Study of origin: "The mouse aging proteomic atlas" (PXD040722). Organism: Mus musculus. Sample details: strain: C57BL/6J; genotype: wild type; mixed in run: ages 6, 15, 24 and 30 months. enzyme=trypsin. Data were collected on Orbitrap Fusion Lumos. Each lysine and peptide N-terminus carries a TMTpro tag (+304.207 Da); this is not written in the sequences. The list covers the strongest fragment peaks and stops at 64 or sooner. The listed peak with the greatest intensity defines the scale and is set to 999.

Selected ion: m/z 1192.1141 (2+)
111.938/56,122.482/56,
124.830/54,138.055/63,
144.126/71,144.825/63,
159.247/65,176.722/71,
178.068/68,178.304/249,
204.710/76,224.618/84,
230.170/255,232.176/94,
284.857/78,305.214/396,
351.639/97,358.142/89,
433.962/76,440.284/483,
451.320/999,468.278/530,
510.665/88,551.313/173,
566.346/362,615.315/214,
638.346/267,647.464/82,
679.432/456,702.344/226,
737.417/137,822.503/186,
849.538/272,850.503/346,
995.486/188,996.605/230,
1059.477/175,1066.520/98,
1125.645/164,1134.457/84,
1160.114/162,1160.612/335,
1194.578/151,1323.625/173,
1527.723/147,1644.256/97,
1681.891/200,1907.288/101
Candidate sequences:
#1 YM(ox)SPMEAQEFGILDK (secure)
Formula: C94[13C]14H169N19[15N]4O32S2 | Calculated mass: 2382.2097 Da | Error: +1.7 ppm | Share of listed intensity explained: 69% | Bonds covered: 10 of 14 | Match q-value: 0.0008 | Protein: ATP-dependent Clp protease proteolytic subunit, mitochondrial (Clpp, O88696)
Peak identities:
111.938/56 [none],122.482/56 [none],
124.830/54 [none],138.055/63 [none],
144.126/71 [none],144.825/63 [none],
159.247/65 [none],176.722/71 [none],
178.068/68 [none],178.304/249 [none],
204.710/76 [none],224.618/84 [none],
230.170/255 [none],232.176/94 [none],
284.857/78 [none],305.214/396 [whole tag],
351.639/97 [none],358.142/89 [int PME],
433.962/76 [none],440.284/483 [a1+],
451.320/999 [y1+],468.278/530 [b1+],
510.665/88 [none],551.313/173 [b2-CH4SO+],
566.346/362 [y2+],615.315/214 [b2+],
638.346/267 [b3-CH4SO+],647.464/82 [none],
679.432/456 [y3+],702.344/226 [b3+],
737.417/137 [none],822.503/186 [none],
849.538/272 [y5+],850.503/346 [none],
995.486/188 [b6-CH4SO+],996.605/230 [y6+],
1059.477/175 [b6+],1066.520/98 [b7-CH4SO+],
1125.645/164 [y7+],1134.457/84 [none],
1160.114/162 [parent-CH4SO++],1160.612/335 [parent-CH4SO++ 13C],
1194.578/151 [b8-CH4SO+],1323.625/173 [b9-CH4SO+],
1527.723/147 [none],1644.256/97 [none],
1681.891/200 [y12+],1907.288/101 [none]